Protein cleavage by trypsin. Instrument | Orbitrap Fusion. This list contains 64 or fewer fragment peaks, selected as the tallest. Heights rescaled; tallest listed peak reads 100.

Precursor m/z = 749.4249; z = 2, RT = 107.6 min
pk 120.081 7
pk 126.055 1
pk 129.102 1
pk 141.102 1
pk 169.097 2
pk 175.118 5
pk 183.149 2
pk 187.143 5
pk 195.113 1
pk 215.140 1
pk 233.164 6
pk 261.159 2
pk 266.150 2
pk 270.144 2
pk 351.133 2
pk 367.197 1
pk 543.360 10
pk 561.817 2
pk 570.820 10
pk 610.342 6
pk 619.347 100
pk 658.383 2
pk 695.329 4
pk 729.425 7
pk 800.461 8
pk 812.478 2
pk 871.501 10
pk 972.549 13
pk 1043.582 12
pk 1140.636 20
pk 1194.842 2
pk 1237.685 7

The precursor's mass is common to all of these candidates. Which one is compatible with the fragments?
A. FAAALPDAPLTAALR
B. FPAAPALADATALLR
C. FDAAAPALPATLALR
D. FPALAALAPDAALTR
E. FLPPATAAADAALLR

Candidate E, FLPPATAAADAALLR. Looking at matched b and y ions, we get 1 for A, 1 for B, 1 for C, 1 for D and 13 for E.

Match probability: 99%
What each peak is:
y1 175.118
y5 543.360
y6 658.383
y7 729.425
y8 800.461
y9 871.501
y10 972.549
y11 1043.582
y12 1140.636
y12(2+) 570.820
y13 1237.685
y13(2+) 619.347
b2 261.159
y12-H2O(2+) 561.817
y13-H2O(2+) 610.342
a2 233.164
internal PA-CO 141.102
internal PA 169.097
internal PP 195.113
internal PPA 266.150
internal PAT 270.144
internal PPAT 367.197
immonium F 120.081